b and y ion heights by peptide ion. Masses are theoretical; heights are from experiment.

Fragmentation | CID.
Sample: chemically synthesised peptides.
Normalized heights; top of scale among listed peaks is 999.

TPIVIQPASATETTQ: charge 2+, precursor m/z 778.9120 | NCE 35
1. mz[248.1241]=59 y2
2. mz[312.1918]=51 b3
3. mz[349.1718]=80 y3
4. mz[411.2602]=114 b4
5. mz[478.2144]=53 y4
6. mz[524.3442]=365 b5
7. mz[579.2620]=154 y5
8. mz[650.2991]=162 y6
9. mz[652.4028]=764 b6
10. mz[737.3312]=150 y7
11. mz[749.4556]=18 b7
12. mz[808.3683]=10 y8
13. mz[820.4927]=185 b8
14. mz[905.4211]=999 y9
15. mz[907.5247]=202 b9
16. mz[978.5618]=239 b10
17. mz[1033.4796]=507 y10
18. mz[1079.6095]=127 b11
19. mz[1146.5637]=83 y11
20. mz[1208.6521]=264 b12
21. mz[1245.6321]=96 y12
22. mz[1309.6998]=202 b13
23. mz[1358.7162]=1 y13
24. mz[1410.7474]=315 b14

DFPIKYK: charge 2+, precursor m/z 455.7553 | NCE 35
1. mz[147.1128]=5 y1
2. mz[263.1026]=169 b2
3. mz[276.1812]=1 y4^2
4. mz[310.1761]=20 y2
5. mz[324.7076]=456 y5^2
6. mz[360.1554]=12 b3
7. mz[382.7025]=1 b6^2
8. mz[398.2418]=746 y6^2
9. mz[438.2711]=29 y3
10. mz[473.2395]=5 b4
11. mz[551.3552]=49 y4
12. mz[601.3344]=3 b5
13. mz[648.4079]=999 y5
14. mz[764.3978]=16 b6
15. mz[795.4763]=1 y6

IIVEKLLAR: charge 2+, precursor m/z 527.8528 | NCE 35
1. mz[175.1190]=33 y1
2. mz[227.1754]=221 b2
3. mz[246.1561]=63 y2
4. mz[292.1943]=13 b5^2
5. mz[300.7132]=51 y5^2
6. mz[326.2438]=61 b3
7. mz[359.2401]=148 y3
8. mz[365.2345]=27 y6^2
9. mz[405.2784]=1 b7^2
10. mz[414.7687]=999 y7^2
11. mz[455.2864]=69 b4
12. mz[471.3108]=319 y8^2
13. mz[472.3242]=388 y4
14. mz[583.3813]=44 b5
15. mz[600.4191]=350 y5
16. mz[696.4655]=74 b6
17. mz[729.4617]=423 y6
18. mz[809.5495]=50 b7
19. mz[828.5302]=787 y7
20. mz[880.5866]=42 b8
21. mz[941.6143]=18 y8

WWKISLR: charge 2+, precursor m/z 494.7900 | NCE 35
1. mz[175.1190]=31 y1
2. mz[288.2030]=25 y2
3. mz[307.6761]=1 b4^2
4. mz[308.7107]=47 y5^2
5. mz[351.1921]=3 b5^2
6. mz[373.1659]=250 b2
7. mz[375.2350]=223 y3
8. mz[401.7503]=72 y6^2
9. mz[407.7342]=9 b6^2
10. mz[488.3191]=486 y4
11. mz[501.2609]=14 b3
12. mz[614.3449]=65 b4
13. mz[616.4141]=999 y5
14. mz[701.3770]=8 b5
15. mz[802.4934]=115 y6
16. mz[814.4610]=22 b6

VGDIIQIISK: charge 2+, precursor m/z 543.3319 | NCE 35
1. mz[157.0972]=11 b2
2. mz[234.1448]=197 y2
3. mz[272.1241]=247 b3
4. mz[294.6894]=1 y5^2
5. mz[347.2289]=135 y3
6. mz[351.2314]=3 y6^2
7. mz[385.2082]=243 b4
8. mz[407.7735]=16 y7^2
9. mz[460.3130]=187 y4
10. mz[465.2870]=24 y8^2
11. mz[493.7977]=11 y9^2
12. mz[498.2922]=290 b5
13. mz[588.3715]=567 y5
14. mz[626.3508]=120 b6
15. mz[701.4556]=999 y6
16. mz[739.4349]=142 b7
17. mz[814.5397]=162 y7
18. mz[852.5189]=370 b8
19. mz[929.5666]=210 y8
20. mz[939.5510]=60 b9
21. mz[986.5881]=164 y9

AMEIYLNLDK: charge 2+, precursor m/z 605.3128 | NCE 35
1. mz[203.0849]=166 b2
2. mz[262.1397]=122 y2
3. mz[332.1275]=361 b3
4. mz[375.2238]=143 y3
5. mz[383.2107]=25 y6^2
6. mz[445.2115]=341 b4
7. mz[489.2667]=505 y4
8. mz[504.2740]=156 y8^2
9. mz[569.7943]=87 y9^2
10. mz[721.3589]=321 b6
11. mz[765.4141]=999 y6
12. mz[835.4019]=64 b7
13. mz[878.4982]=497 y7
14. mz[948.4859]=98 b8
15. mz[1007.5408]=849 y8
16. mz[1063.5128]=104 b9
17. mz[1138.5813]=1 y9

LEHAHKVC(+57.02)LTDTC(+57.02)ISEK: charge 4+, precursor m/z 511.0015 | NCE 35
1. mz[147.1128]=10 y1
2. mz[182.0974]=2 y3^2
3. mz[226.1186]=10 b4^2
4. mz[238.6394]=60 y4^2
5. mz[243.1339]=15 b2
6. mz[272.4889]=17 b7^3
7. mz[276.1554]=40 y2
8. mz[294.6481]=2 b5^2
9. mz[318.6547]=138 y5^2
10. mz[325.8325]=12 b8^3
11. mz[358.6956]=20 b6^2
12. mz[363.1874]=687 y3
13. mz[363.5272]=687 b9^3
14. mz[369.1786]=114 y6^2
15. mz[380.1928]=22 b3
16. mz[397.2097]=144 b10^3
17. mz[408.2298]=26 b7^2
18. mz[426.6920]=86 y7^2
19. mz[435.5520]=171 b11^3
20. mz[451.2299]=16 b4
21. mz[469.2346]=999 b12^3
22. mz[476.2715]=887 y4
23. mz[477.2159]=216 y8^2
24. mz[485.2390]=30 y12^3
25. mz[488.2451]=41 b8^2
26. mz[522.5781]=125 b13^3
27. mz[530.9254]=23 y13^3
28. mz[554.6044]=66 y14^3
29. mz[588.2889]=43 b5
30. mz[589.2835]=80 b15^3
31. mz[595.3110]=92 b10^2
32. mz[600.2906]=46 y15^3
33. mz[613.7732]=7 y10^2
34. mz[632.2977]=41 b16^3
35. mz[636.3021]=253 y5
36. mz[643.3049]=40 y16^3
37. mz[652.8244]=407 b11^2
38. mz[663.3074]=25 y11^2
39. mz[703.3483]=496 b12^2
40. mz[716.3839]=22 b6
41. mz[727.3549]=15 y12^2
42. mz[783.3636]=539 b13^2
43. mz[795.8843]=6 y13^2
44. mz[815.4523]=12 b7
45. mz[831.4029]=21 y14^2
46. mz[852.3768]=68 y7
47. mz[883.4216]=6 b15^2
48. mz[953.4244]=5 y8
49. mz[975.4829]=1 b8

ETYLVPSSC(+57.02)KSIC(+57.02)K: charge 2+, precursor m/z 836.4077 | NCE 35
1. mz[307.1435]=12 y2
2. mz[394.1609]=46 b3
3. mz[420.2275]=3 y3
4. mz[441.7122]=1 y7^2
5. mz[485.2282]=2 y8^2
6. mz[507.2449]=87 b4
7. mz[507.2596]=87 y4
8. mz[533.7546]=56 y9^2
9. mz[583.2816]=19 b10^2
10. mz[583.2888]=19 y10^2
11. mz[606.3134]=61 b5
12. mz[626.7975]=1 b11^2
13. mz[635.3545]=6 y5
14. mz[639.8309]=11 y11^2
15. mz[683.3396]=1 b12^2
16. mz[703.3661]=2 b6
17. mz[721.3625]=40 y12^2
18. mz[790.3981]=1 b7
19. mz[795.3851]=10 y6
20. mz[877.4302]=2 b8
21. mz[882.4172]=12 y7
22. mz[969.4492]=24 y8
23. mz[1037.4608]=3 b9
24. mz[1066.5020]=999 y9
25. mz[1165.5558]=99 b10
26. mz[1165.5704]=99 y10
27. mz[1252.5878]=4 b11
28. mz[1278.6544]=15 y11
29. mz[1365.6719]=16 b12
30. mz[1441.7178]=3 y12
31. mz[1525.7025]=6 b13
32. mz[1542.7655]=1 y13

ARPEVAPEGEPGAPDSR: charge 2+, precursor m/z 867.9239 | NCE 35
1. mz[262.1510]=311 y2
2. mz[325.1983]=3 b3
3. mz[377.1779]=9 y3
4. mz[443.2067]=8 y9^2
5. mz[454.2352]=80 b9^2
6. mz[454.2408]=80 b4
7. mz[474.2307]=52 y4
8. mz[507.7280]=2 y10^2
9. mz[545.2678]=21 y5
10. mz[553.3093]=37 b5
11. mz[556.2543]=10 y11^2
12. mz[567.2829]=7 b11^2
13. mz[602.2892]=3 y6
14. mz[624.3464]=92 b6
15. mz[631.3122]=1 b13^2
16. mz[641.3071]=8 y13^2
17. mz[679.8386]=13 b14^2
18. mz[699.3420]=637 y7
19. mz[721.3992]=56 b7
20. mz[737.3521]=13 b15^2
21. mz[780.8681]=13 b16^2
22. mz[828.3846]=52 y8
23. mz[832.4053]=97 y16^2
24. mz[850.4418]=887 b8
25. mz[885.4061]=219 y9
26. mz[907.4632]=38 b9
27. mz[1014.4487]=5 y10
28. mz[1036.5059]=599 b10
29. mz[1111.5015]=205 y11
30. mz[1133.5586]=4 b11
31. mz[1182.5386]=84 y12
32. mz[1190.5801]=28 b12
33. mz[1261.6172]=119 b13
34. mz[1281.6069]=91 y13
35. mz[1358.6699]=6 b14
36. mz[1410.6495]=6 y14
37. mz[1473.6969]=999 b15
38. mz[1507.7023]=167 y15
39. mz[1560.7289]=34 b16